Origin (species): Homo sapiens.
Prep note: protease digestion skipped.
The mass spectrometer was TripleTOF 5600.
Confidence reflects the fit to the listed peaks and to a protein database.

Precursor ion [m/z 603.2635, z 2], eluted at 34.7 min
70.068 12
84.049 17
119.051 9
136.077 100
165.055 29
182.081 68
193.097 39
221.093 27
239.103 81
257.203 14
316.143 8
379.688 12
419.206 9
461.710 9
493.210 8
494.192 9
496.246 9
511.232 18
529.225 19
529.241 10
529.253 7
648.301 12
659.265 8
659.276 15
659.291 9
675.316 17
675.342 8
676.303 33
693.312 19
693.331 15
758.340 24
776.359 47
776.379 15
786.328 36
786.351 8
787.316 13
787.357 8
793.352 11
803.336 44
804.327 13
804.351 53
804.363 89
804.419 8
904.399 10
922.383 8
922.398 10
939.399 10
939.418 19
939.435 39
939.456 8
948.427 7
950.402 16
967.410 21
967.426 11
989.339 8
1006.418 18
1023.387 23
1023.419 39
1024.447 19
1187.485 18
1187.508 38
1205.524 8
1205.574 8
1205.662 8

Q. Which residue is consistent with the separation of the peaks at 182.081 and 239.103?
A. They sit 57.022 apart, and that matches glycine (G) (residue mass 57.021).

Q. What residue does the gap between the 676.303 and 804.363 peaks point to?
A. A gap of 128.060 fits glutamine (Q), residue mass 128.059.

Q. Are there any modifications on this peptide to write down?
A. No, there is none to report.

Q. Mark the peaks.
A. 182.081 [y1 +Y]; 239.103 [y2 +G]; 948.427 [y7]; 529.241 [b4]; 676.303 [b5 +F]; 804.363 [b6 +Q]; 967.426 [b7 +Y]; 1024.447 [b8 +G]; 221.093 [y2-H2O]; 659.276 [b5-NH3]; 786.351 [b6-H2O]; 950.402 [b7-NH3]; 939.435 [a7]; 1205.524 [p]; 419.206 [internal RDF]; 136.077 [Imm-Y]

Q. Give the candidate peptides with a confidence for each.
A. QERDFQYGY, 99%

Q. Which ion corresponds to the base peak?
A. The peak at m/z 136.077 comes from Imm-Y, that is, the immonium ion of tyrosine.

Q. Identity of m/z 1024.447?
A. m/z 1024.447 is due to b8, that is, the first 8 residues (QERDFQYG), charge 1+.

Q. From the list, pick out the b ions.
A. b4, b5, b6, b7 and b8.